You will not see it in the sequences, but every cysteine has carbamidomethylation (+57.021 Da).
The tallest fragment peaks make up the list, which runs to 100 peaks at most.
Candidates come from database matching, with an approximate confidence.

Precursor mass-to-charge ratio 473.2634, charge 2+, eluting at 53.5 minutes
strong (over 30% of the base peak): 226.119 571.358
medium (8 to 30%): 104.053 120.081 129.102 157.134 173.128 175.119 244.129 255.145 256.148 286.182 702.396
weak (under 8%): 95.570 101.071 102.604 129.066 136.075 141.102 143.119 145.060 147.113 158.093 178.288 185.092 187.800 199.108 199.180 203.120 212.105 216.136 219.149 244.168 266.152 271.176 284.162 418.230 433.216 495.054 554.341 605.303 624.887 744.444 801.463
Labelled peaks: imm. M 104.053 | b2 145.060 | y1-NH3 158.093 | y1 175.119 | PS internal 185.092 | a3 216.136 | b3-H2O 226.119 | b3 244.129 | y2-NH3 271.176 | PSV internal 284.162 | y5²⁺ 286.182 | y5 571.358 | y6 702.396 | y7 801.463
Proposed sequence: GSVMPSVIR - 98%
Mods: none
Elemental formula: C40H72N12O12S
Mass error: +1.0 ppm
Explained intensity: 60%
Backbone bonds with an ion: 4 of 8
Protein match: Condensin-2 complex subunit D3 (NCAPD3, P42695)
Residues: 912-920
Species: Homo sapiens

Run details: Sample from Homo sapiens. Sample conditions: strain: OSU-CLL; material: cells; treatment: alkyne-tagged analog 19; time: 2 h; extract: click-chemistry biotin azide streptavidin pull-down, tryptic digest. Cleaved with trypsin. Instrument: Orbitrap Fusion Lumos, HCD.